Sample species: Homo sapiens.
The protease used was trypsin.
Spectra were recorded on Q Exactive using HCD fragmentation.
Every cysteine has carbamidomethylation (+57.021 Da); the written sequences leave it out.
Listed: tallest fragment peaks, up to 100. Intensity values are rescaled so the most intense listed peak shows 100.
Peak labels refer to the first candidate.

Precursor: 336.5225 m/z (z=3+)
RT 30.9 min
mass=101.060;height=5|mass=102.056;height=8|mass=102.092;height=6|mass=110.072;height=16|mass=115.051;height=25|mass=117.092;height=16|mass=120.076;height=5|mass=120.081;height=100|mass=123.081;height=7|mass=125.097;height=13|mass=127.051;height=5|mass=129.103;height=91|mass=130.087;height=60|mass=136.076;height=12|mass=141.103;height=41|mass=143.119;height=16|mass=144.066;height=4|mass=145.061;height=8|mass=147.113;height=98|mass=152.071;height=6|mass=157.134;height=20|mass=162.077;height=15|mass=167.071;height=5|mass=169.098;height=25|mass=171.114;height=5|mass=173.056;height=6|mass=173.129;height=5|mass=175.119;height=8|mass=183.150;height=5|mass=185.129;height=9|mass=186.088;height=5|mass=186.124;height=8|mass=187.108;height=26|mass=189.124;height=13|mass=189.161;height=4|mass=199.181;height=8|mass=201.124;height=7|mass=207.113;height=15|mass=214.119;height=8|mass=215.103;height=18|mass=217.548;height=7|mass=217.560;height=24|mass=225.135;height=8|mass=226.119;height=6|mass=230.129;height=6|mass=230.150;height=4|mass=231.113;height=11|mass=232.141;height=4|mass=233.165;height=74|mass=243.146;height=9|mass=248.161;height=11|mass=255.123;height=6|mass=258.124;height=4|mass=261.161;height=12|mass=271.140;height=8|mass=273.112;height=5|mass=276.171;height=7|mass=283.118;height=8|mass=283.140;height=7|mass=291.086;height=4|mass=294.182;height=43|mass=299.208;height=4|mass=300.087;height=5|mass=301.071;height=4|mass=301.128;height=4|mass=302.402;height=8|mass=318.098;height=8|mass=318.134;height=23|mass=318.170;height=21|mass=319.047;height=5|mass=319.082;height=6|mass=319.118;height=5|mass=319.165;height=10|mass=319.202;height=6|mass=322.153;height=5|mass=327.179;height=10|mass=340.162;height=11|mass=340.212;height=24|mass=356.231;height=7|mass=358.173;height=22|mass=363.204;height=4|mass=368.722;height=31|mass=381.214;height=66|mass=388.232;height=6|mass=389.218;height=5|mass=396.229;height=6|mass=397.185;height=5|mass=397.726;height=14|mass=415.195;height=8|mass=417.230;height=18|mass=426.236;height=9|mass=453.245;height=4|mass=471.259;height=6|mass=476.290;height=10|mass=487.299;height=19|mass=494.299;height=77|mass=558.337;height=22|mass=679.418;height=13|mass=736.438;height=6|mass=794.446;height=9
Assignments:
- 120.081: imm F
- 129.103: y1-H2O
- 130.087: y1-NH3
- 147.113: y1
- 187.108: a2
- 215.103: b2
- 276.171: y2-H2O
- 294.182: y2
- 363.204: y3-H2O
- 368.722: y5²⁺
- 381.214: y3
- 388.232: y6-H2O²⁺
- 415.195: internal-DGK[GG]
- 476.290: y4-H2O
- 494.299: y4
- 736.438: y5
What it could be:
1) VDGK[GG]LSFK (confidence 99%)
Chemical formula: C45H74N12O14 | Monoisotopic mass: 1006.5447 Da | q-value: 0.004 | Protein match: Intermembrane lipid transfer protein VPS13C (VPS13C, Q709C8) | Location: 1692-1699 | Species: Homo sapiens